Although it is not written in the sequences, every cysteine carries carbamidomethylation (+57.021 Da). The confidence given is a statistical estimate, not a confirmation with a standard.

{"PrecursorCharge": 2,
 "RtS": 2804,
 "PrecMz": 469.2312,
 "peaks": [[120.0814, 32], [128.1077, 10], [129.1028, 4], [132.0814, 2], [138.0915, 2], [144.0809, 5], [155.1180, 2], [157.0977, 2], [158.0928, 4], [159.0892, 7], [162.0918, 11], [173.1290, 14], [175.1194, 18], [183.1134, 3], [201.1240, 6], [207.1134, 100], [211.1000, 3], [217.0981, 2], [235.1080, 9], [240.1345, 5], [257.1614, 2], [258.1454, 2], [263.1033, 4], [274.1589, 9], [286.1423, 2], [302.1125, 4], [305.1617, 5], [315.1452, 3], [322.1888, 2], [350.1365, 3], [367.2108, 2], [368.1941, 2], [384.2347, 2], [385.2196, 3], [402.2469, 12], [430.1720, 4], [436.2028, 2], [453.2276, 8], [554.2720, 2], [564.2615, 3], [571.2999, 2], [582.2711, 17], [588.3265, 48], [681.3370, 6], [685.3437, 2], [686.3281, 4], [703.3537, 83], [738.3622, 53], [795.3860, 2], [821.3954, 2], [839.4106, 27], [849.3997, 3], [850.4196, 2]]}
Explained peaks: 175.1194 -> y1 +R, 402.2469 -> y3 +QV, 588.3265 -> y4 +W, 703.3537 -> y5 +D, 850.4196 -> y6 +F, 235.1080 -> b2 +SF, 350.1365 -> b3 +D, 158.0928 -> y1-17, 257.1614 -> y2-17, 384.2347 -> y3-18, 385.2196 -> y3-17, 571.2999 -> y4-17, 685.3437 -> y5-18, 686.3281 -> y5-17, 217.0981 -> b2-18, 207.1134 -> a2, 263.1033 -> FD internal, 302.1125 -> DW internal, 315.1452 -> WQ internal, 430.1720 -> DWQ internal, 120.0814 -> Imm-F
First choice: SFDWQVR
Reliability: 99%
Chemical formula: C43H60N12O12 | Monoisotopic mass: 936.4454 Da | Backbone bonds with an ion: 5 of 6 | Species: Brucella abortus

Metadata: The sample under study is from Brucella abortus. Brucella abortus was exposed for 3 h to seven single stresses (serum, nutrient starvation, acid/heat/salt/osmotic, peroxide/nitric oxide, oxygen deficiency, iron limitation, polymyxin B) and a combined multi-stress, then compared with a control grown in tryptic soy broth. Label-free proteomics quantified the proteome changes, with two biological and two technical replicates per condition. Experimental condition: strain: 104-M; material: cells. The digest was prepared with trypsin. Data acquired on Q Exactive.